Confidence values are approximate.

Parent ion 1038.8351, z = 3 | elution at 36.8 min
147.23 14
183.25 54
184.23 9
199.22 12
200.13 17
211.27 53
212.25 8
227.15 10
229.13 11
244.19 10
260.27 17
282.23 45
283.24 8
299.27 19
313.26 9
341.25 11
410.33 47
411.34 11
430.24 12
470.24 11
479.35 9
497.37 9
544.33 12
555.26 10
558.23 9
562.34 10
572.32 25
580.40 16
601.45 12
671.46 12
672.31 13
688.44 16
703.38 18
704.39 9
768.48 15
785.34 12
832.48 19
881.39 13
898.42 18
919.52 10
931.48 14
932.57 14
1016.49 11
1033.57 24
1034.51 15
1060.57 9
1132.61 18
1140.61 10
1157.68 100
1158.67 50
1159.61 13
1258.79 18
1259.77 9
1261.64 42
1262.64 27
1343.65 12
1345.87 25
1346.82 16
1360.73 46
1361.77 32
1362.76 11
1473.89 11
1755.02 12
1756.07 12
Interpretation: KDDNVMESNVEVPLAQSTPENESNNIIK [very strong, 99%]
Mods: none | Molecular formula: C129H212N36O51S | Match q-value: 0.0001 | Species: Apis mellifera | Residues the ladder does not order: K1-D2, D3-V5, P13-A15, N21-E22, N24-I26
Ion assignments:
y1: 147.23
b2-NH3: 227.15
b2: 244.19
y2: 260.27
b3-H2O: 341.25
a5: 544.33
b5-NH3: 555.26
b5: 572.32
y5: 601.45
y6-NH3: 671.46
y6: 688.44
b6: 703.38
b6+i: 704.39
b7: 832.48
b8: 919.52
y8: 931.48
b9-NH3: 1016.49
b9: 1033.57
b9+i: 1034.51
y9: 1060.57
b10: 1132.61
y10-NH3 or b21-H2O^2: 1140.61
y10: 1157.68
y10+i: 1158.67
y11: 1258.79
y11+i: 1259.77
b11: 1261.64
b11+i: 1262.64
b12-NH3: 1343.65
y12: 1345.87
y12+i: 1346.82
b12: 1360.73
b12+i: 1361.77
y13: 1473.89
y16: 1755.02
y16+i: 1756.07

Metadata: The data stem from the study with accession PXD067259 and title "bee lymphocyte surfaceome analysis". Taxonomy: Apis mellifera. Sample details: material: hemocytes; extract: cell-surface tryptic shaving peptides. Cleaved with trypsin. Instrument = Orbitrap Exploris 240; fragmentation = HCD. Low-resolution MS/MS; allow 0.5 m/z on fragment masses.